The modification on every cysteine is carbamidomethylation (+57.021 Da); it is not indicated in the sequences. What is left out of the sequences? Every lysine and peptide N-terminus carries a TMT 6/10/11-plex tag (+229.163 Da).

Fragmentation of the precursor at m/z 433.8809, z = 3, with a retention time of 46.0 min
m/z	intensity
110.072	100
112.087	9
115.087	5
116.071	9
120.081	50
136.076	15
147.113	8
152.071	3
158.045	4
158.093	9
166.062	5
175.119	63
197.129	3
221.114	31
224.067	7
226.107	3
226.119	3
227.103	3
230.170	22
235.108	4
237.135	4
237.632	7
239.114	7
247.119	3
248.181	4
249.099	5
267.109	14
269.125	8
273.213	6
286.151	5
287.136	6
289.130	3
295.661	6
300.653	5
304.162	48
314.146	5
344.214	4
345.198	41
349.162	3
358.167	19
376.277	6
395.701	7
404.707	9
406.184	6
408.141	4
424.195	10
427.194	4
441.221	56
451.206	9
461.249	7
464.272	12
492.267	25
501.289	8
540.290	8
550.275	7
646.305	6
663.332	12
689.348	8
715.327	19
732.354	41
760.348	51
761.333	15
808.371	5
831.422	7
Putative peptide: DFD[Dehydrated]GNVHER (probable, 90%)
Modifications: dehydration on D3; Precursor error: +0.2 ppm; Cleavages seen: 7 of 8; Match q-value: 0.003; Protein: Tryptophan--tRNA ligase, mitochondrial (TrpRS-m, Q9VVL8); Position in protein: 438-446; Species: Drosophila melanogaster; Order not fixed by the main ion series: D3-G4
Annotation:
  110.072 immonium H
  175.119 y1
  441.221 y3
  760.348 b5
  120.081 immonium F
  304.162 y2
  345.198 b1
  732.354 a5
  221.114 y3 2+
  492.267 b2
  230.170 tag ion
  267.109 internal HE
  464.272 a2
  424.195 y3-NH3
  158.093 y1-NH3
  112.087 immonium R-NH3
  540.290 y4
  239.114 internal HE-CO
  287.136 y2-NH3
  646.305 b4
  286.151 y2-H2O
  808.371 y7
  249.099 internal HE-H2O
  237.135 internal VH

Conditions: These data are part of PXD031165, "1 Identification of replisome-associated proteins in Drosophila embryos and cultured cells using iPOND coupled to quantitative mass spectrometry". The biological material was derived from Drosophila melanogaster. Sample conditions: extract: iPOND streptavidin pull-down of EdU-labelled nascent chromatin; multiplexed conditions: EdU pulse and thymidine chase replicates. The digest was prepared with trypsin. Fragmentation type: HCD.